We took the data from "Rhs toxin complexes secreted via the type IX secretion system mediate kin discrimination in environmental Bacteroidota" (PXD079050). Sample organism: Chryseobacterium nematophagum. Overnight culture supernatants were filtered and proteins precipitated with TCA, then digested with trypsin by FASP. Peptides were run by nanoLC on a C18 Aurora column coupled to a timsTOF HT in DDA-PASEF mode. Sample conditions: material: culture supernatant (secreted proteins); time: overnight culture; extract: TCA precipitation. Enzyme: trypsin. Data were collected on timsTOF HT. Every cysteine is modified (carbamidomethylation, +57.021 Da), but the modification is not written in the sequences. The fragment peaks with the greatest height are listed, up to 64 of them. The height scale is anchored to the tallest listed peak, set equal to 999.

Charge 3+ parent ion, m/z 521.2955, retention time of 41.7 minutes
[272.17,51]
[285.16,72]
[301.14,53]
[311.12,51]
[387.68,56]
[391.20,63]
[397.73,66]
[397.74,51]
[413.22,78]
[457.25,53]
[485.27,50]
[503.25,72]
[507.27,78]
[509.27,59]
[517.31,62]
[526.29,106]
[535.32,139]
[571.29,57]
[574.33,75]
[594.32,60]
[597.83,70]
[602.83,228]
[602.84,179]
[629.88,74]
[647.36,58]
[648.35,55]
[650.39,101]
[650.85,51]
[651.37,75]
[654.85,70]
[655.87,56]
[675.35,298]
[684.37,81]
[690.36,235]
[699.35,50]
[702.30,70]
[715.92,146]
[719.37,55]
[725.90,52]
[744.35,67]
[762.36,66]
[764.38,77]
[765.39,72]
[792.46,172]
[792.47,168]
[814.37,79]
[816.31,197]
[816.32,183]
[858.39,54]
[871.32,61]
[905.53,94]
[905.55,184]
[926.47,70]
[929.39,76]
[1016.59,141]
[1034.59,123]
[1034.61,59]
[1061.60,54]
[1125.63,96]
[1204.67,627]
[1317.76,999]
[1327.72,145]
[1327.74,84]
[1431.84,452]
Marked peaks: {"285.16": "internal LGN", "517.31": "y8++", "535.32": "y4+", "574.33": "y9++", "594.32": "y10-NH3++", "602.83": "y10++", "715.92": "y12++", "792.46": "y6+", "905.55": "y7+", "1016.59": "y8-NH3+", "1204.67": "y10+", "1317.76": "y11+"}
Call: MLLGNQLKEQFLK
Confidence: 99%
Not ruled out: none found
Mods: none | Chemical formula: C71H120N18O19S | Precursor mass error: -3.3 ppm | Backbone bonds with an ion: 8 of 12 | Residues whose order the peaks leave open: K8-E9, Q10-K13